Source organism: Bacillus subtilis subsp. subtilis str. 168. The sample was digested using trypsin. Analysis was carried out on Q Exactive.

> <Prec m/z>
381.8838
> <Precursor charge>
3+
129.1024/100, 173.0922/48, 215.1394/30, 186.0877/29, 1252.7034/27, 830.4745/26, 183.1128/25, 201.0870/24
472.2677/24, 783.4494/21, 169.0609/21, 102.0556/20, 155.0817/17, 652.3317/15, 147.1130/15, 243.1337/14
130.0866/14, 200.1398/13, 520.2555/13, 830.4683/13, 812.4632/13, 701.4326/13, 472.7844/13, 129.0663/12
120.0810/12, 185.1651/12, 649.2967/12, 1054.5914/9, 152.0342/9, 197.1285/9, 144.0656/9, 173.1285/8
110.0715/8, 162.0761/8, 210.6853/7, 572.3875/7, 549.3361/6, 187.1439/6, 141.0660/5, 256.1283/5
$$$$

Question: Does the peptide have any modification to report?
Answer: Modifications to report: none.

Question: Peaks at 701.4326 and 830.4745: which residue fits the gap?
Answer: The interval measures 129.0419 and matches glutamate (E), residue mass 129.0426.

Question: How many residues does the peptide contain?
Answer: The peptide is 10 residues long.

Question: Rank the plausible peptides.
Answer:
#1 AEIEEIRGVK, confident, 99%

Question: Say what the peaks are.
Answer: 129.10 = y1-H2O; 173.09 = a2; 830.47 = y7; 201.09 = b2; 102.06 = imm E; 147.11 = y1; 130.09 = y1-NH3; 812.46 = y7-H2O; 701.43 = y6; 1054.59 = y9-H2O; 572.39 = y5